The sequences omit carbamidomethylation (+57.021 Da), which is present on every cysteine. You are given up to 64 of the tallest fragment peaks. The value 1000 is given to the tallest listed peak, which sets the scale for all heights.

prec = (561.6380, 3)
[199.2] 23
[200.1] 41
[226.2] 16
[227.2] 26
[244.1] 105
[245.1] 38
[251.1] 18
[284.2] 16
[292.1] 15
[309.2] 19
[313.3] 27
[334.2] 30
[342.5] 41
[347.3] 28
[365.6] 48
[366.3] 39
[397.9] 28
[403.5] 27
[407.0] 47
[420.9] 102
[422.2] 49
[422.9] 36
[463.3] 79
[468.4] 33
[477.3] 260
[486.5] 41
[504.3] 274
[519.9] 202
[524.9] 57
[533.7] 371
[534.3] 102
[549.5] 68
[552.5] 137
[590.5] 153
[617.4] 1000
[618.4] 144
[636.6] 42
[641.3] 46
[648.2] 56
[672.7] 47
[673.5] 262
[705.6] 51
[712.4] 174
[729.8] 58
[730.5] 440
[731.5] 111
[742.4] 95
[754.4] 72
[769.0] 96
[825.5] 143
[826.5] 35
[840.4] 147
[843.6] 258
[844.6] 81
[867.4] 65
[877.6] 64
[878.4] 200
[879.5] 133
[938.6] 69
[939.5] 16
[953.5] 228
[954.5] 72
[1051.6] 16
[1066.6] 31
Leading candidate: AKFSDYQLILDELK
Probability: 99%
Alternative assignments: nothing close
Molecular formula: C78H123N17O24
Calculated mass: 1681.8927 Da
Error: -0.3 ppm
Backbone bonds with an ion: 8 of 13
Neutral mass: 1681.892 Da
Marked peaks: {"200.1": "b2", "347.3": "b3", "420.9": "b7²⁺", "422.2": "y7²⁺", "477.3": "b8²⁺ or y8-H2O²⁺", "486.5": "y8²⁺", "504.3": "y4", "533.7": "b9²⁺", "590.5": "b10²⁺", "617.4": "y5", "618.4": "y5 iso1", "712.4": "b6 or b12²⁺", "730.5": "y6", "731.5": "y6 iso1", "742.4": "y12²⁺", "769.0": "b13²⁺", "840.4": "b7", "843.6": "y7", "844.6": "y7 iso1", "953.5": "b8", "1066.6": "b9"}

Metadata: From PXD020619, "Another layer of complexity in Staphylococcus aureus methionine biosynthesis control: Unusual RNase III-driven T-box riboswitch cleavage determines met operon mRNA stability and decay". Taxonomy: Staphylococcus aureus subsp. aureus str. Newman. Conditions of this sample: strain: Newman; material: cells; medium: chemically defined medium without methionine; treatment: methionine addition after methionine deprivation; dose: 10 mM methionine. Protein cleavage by trypsin. Fragment tolerance: 0.5 m/z.